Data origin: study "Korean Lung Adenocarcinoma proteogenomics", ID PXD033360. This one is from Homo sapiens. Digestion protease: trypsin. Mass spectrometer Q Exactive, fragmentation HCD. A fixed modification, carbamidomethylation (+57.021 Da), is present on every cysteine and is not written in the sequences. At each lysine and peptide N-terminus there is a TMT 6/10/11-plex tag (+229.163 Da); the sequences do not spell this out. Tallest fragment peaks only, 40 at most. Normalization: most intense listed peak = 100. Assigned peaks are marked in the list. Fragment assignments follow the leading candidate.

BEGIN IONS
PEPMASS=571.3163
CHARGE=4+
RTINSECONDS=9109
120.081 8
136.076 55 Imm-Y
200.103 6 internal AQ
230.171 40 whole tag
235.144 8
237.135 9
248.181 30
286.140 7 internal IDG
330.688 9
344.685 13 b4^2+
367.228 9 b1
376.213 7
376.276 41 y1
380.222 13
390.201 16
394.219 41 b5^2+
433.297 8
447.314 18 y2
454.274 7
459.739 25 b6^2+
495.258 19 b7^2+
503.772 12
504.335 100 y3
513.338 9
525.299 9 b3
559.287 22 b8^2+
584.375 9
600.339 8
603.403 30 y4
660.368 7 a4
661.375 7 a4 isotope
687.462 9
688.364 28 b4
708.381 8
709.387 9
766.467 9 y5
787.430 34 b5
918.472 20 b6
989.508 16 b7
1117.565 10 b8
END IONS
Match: HTGYVMAQIDGLYVGAK at M+1
Estimated probability: 0.99
Modified residues: only the fixed ones; Chemical formula: C98[13C]8H167N23[15N]2O28S; Calculated monoisotopic mass: 2280.2342 Da; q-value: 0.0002; Source protein: Phospholipase B-like 1 (PLBD1, Q6P4A8); Species: Homo sapiens; Order taken from the database: T2-G3, I9-L12